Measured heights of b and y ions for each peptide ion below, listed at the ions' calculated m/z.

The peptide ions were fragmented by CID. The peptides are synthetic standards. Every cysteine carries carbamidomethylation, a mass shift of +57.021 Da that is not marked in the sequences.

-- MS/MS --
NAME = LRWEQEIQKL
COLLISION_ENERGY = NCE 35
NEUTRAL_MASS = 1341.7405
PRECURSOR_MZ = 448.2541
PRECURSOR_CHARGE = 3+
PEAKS
132.102,39 = y1;
194.631,13 = y3²⁺;
228.640,26 = b3²⁺;
251.173,197 = y4²⁺;
260.197,263 = y2;
270.192,224 = b2;
293.161,171 = b4²⁺;
315.695,92 = y5²⁺;
357.190,947 = b5²⁺;
379.724,132 = y6²⁺;
388.255,790 = y3;
421.711,855 = b6²⁺;
456.272,79 = b3;
478.253,710 = b7²⁺;
501.340,1000 = y4;
537.285,171 = y8²⁺;
542.283,171 = b8²⁺;
585.314,382 = b4;
606.330,355 = b9²⁺;
615.336,79 = y9²⁺;
630.382,750 = y5;
713.373,184 = b5;
758.441,66 = y6;
842.416,276 = b6;
955.500,39 = b7;
1083.558,79 = b8

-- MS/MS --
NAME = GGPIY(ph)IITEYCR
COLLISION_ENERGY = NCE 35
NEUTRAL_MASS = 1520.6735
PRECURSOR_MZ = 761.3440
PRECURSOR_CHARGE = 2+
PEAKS
325.187,40 = b4;
335.150,160 = y2;
498.213,840 = y3;
568.217,330 = b5;
599.254,20 = y8²⁺;
627.255,560 = y4;
655.796,60 = y9²⁺;
681.301,340 = b6;
704.323,760 = y10²⁺;
728.303,1000 = y5;
732.833,190 = y11²⁺;
794.385,600 = b7;
841.387,370 = y6;
895.432,350 = b8;
954.471,430 = y7;
1024.475,510 = b9;
1187.538,170 = b10;
1197.501,290 = y8;
1310.585,70 = y9;
1347.569,220 = b11

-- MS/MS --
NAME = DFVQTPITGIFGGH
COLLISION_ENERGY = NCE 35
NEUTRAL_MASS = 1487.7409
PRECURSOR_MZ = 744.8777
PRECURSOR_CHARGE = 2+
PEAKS
263.103,130 = b2;
270.120,30 = y3;
362.171,140 = b3;
417.188,130 = y4;
449.743,10 = y9²⁺;
490.230,60 = b4;
500.267,10 = y10²⁺;
530.272,40 = y5;
564.296,100 = y11²⁺;
587.294,100 = y6;
591.277,370 = b5;
613.830,170 = y12²⁺;
687.364,20 = y13²⁺;
688.330,170 = b6;
801.414,60 = b7;
898.478,1000 = y9;
902.462,50 = b8;
959.483,10 = b9;
999.526,410 = y10;
1072.567,70 = b10;
1127.584,150 = y11;
1219.636,30 = b11;
1226.653,10 = y12